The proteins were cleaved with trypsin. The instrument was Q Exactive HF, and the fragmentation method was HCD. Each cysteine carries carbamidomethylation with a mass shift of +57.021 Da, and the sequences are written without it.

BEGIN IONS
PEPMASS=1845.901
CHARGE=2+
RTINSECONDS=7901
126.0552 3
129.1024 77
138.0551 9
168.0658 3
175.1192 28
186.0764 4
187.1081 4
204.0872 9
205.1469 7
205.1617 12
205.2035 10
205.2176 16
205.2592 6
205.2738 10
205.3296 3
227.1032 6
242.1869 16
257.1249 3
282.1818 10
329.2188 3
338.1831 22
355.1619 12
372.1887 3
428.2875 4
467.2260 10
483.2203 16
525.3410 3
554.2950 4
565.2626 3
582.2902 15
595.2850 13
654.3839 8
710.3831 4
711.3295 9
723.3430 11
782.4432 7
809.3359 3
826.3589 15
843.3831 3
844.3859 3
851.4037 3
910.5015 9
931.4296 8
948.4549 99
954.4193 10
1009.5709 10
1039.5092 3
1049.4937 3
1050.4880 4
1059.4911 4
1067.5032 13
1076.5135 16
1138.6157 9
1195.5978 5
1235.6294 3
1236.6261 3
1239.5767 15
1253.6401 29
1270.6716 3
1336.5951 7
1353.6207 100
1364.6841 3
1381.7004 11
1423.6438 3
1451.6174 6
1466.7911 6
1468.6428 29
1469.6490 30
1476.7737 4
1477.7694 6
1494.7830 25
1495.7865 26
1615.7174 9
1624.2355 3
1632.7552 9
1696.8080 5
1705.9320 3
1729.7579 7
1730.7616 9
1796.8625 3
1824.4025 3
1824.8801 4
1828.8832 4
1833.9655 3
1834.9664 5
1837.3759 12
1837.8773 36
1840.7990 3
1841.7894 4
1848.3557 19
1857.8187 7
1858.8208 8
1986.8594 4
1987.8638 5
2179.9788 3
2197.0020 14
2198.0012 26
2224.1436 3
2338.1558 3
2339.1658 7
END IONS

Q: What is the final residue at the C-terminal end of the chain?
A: R, arginine.

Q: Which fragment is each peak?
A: 175.1192 (y1 +R), 338.1831 (y2 +Y), 467.2260 (y3 +E), 595.2850 (y4 +Q), 723.3430 (y5 +Q), 851.4037 (y6 +Q), 948.4549 (y7 +P), 1076.5135 (y8 +Q), 1239.5767 (y9 +Y), 1353.6207 (y10 +N), 1468.6428 (y11 +N[Deamidated]), 1615.7174 (y12 +F), 1729.7579 (y13 +N), 1857.8187 (y14 +Q), 1986.8594 (y15 +E), 2197.0020 (y17 +PL), 187.1081 (b2 +VS), 428.2875 (b4 +LK), 525.3410 (b5 +P), 654.3839 (b6 +E), 782.4432 (b7 +Q), 910.5015 (b8 +Q), 1009.5709 (b9 +V), 1138.6157 (b10 +E), 1253.6401 (b11 +D), 1381.7004 (b12 +Q), 1494.7830 (b13 +L), 1833.9655 (b16 +PLE), 2338.1558 (b20), 931.4296 (y7-NH3), 1059.4911 (y8-NH3), 1336.5951 (y10-NH3), 1451.6174 (y11-NH3), 1840.7990 (y14-NH3), 2179.9788 (y17-NH3), 282.1818 (b3-H2O), 1235.6294 (b11-H2O), 1364.6841 (b12-NH3), 1476.7737 (b13-H2O), 1477.7694 (b13-NH3), 1466.7911 (a13), 1837.3759 (precursor-NH3++), 227.1032 (internal-PE), 242.1869 (internal-LK), 257.1249 (internal-QQ), 329.2188 (internal-SLK), 355.1619 (internal-PEQ), 483.2203 (internal-PEQQ), 582.2902 (internal-PEQQV), 711.3295 (internal-PEQQVE), 1236.6261 (b11-H2O isotope), 1469.6490 (y11 isotope), 1495.7865 (b13 isotope), 1730.7616 (y13 isotope), 1834.9664 (b16 isotope), 1837.8773 (precursor-NH3++ isotope), 1841.7894 (y14-NH3 isotope), 1858.8208 (y14 isotope), 1987.8638 (y15 isotope), 2198.0012 (y17 isotope), 2339.1658 (b20 isotope)

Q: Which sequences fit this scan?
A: VSLKPEQQVEDQLPLEQNFN[Deamidated]NYQPQQQEYR
Match probability: 99%

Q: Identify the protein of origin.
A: Putative cuticle protein (BmorCPR34, C0H6M6), residues 22 to 51.

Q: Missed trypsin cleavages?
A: It has none.